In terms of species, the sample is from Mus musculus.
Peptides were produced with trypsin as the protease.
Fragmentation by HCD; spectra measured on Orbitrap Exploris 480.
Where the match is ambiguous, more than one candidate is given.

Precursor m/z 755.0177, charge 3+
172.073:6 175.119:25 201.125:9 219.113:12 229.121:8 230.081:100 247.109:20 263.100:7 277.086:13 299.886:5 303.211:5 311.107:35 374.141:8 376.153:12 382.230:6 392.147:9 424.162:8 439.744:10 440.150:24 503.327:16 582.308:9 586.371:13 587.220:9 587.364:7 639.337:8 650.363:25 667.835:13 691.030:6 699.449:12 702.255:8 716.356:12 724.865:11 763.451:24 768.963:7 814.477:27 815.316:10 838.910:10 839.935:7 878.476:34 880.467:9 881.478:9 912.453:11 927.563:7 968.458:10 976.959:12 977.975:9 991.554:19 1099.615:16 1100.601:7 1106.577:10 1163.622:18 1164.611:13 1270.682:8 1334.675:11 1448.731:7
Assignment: YM[Oxidation]EFDLNGNGDIDIM[Oxidation]SLKR (99%)
Calculated mass: 2262.0297 Da
Backbone bonds with an ion: 16 of 18
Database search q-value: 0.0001
Neutral mass: 2262.031 Da
Residues the ladder does not order: Y1-M2, S16-L17
Matched peaks: int NG (172.073); y1 (175.119); int SL (201.125); int DL (229.121); b2-CH4SO (247.109); int M[Oxidation]E (277.086); y2 (303.211); b2 (311.107); b3-CH4SO (376.153); y6++ (382.230); int EFD (392.147); y7++ (439.744); b3 (440.150); y4 (503.327); y10++ (582.308); y5-CH4SO (586.371); b4 (587.220); y11++ (639.337); y5 (650.363); y12++ (667.835); y6-CH4SO (699.449); b5 (702.255); y13-NH3++ (716.356); y13++ (724.865); y6 (763.451); y7-CH4SO (814.477); b6 (815.316); y15++ (838.910); y7 (878.476); y16++ (912.453); y8-CH4SO (927.563); y17-NH3++ (968.458); y17++ (976.959); y8 (991.554); y10-CH4SO (1099.615); y9 (1106.577); y10 (1163.622); y12-CH4SO (1270.682); y12 (1334.675); y13 (1448.731)